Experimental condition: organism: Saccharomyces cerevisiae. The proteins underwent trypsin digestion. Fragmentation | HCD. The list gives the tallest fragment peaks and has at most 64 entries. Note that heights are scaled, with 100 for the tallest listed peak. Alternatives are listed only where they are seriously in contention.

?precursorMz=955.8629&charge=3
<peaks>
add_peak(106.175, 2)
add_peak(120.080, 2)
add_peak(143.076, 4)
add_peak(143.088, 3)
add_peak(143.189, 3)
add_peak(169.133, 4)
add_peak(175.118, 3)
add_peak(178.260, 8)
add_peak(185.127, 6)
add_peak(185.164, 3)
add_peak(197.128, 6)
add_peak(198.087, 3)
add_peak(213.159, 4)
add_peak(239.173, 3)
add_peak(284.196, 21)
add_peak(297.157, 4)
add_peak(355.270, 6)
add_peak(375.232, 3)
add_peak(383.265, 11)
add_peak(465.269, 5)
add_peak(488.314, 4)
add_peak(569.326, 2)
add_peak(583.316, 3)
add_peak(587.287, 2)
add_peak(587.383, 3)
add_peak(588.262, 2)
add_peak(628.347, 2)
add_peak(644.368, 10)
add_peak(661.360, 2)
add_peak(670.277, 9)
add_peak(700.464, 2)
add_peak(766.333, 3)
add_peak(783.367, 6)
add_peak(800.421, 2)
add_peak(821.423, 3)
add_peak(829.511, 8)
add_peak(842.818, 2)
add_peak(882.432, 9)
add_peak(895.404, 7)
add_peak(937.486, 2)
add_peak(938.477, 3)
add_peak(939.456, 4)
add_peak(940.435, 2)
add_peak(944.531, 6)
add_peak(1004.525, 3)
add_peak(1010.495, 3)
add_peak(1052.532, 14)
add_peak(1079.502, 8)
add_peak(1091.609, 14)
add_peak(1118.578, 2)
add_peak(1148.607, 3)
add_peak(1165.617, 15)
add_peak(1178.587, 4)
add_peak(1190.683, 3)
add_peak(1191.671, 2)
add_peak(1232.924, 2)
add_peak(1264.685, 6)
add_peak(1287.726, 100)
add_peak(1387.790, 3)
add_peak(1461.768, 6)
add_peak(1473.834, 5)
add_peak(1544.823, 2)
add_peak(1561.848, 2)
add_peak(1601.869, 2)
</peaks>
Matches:
1) LAVVPQGGNTDLVGASVPVFDEIVLSLR (prob. 0.99)
PTMs: none
Calculated monoisotopic mass: 2864.5648 Da
Error: +0.7 ppm
Bonds covered: 17 of 27
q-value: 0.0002
Precursor neutral mass: 2864.567 Da
Order not shown by the fragments: L1-A2, P5-D11, G14-A15, S16-V17, S26-L27
Annotated peaks: 1287.726 -> y11, 284.196 -> b3, 1165.617 -> b12, 1052.532 -> b11, 1091.609 -> y9, 383.265 -> b4, 644.368 -> y11++, 829.511 -> y7, 1461.768 -> b16-H2O, 1264.685 -> b13, 944.531 -> y8, 197.128 -> internal VP, 185.127 -> b2, 355.270 -> a4, 1473.834 -> y13, 169.133 -> internal VP-CO, 488.314 -> y4, 213.159 -> internal LV, 375.232 -> y3, 587.383 -> y5, 1190.683 -> y10, 175.118 -> y1, 1148.607 -> b12-NH3, 185.164 -> internal LV-CO, 1601.869 -> y15, 588.262 -> internal PVFDE, 700.464 -> y6, 120.080 -> imm(F)